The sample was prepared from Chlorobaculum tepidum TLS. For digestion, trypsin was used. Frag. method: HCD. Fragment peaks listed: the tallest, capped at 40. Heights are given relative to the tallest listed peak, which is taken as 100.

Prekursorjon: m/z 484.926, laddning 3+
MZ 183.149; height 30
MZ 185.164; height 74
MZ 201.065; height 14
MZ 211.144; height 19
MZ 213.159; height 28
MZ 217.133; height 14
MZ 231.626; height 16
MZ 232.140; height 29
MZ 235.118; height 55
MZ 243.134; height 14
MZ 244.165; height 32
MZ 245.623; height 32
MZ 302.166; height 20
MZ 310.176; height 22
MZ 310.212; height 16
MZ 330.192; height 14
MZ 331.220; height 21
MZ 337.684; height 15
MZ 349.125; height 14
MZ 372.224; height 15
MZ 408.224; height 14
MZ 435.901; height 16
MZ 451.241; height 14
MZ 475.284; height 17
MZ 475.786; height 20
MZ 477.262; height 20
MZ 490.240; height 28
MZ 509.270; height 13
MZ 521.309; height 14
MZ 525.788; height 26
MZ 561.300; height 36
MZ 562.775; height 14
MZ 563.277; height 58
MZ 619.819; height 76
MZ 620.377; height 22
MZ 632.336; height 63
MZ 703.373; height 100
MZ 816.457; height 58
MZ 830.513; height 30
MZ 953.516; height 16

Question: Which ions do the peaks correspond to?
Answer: y(2) +GR = 232.140, y(5) +TVE = 561.300, y(6) +A = 632.336, y(7) +A = 703.373, y(8) +L = 816.457, y(9) +H = 953.516, y(9)^2 = 477.262, y(10)^2 +P = 525.788, y(13)^3 +PAS = 435.901, a(2) = 217.133, PASPH internal = 490.240

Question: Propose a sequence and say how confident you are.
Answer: FPASPHLAATVEGR
Estimated confidence: very high, 99%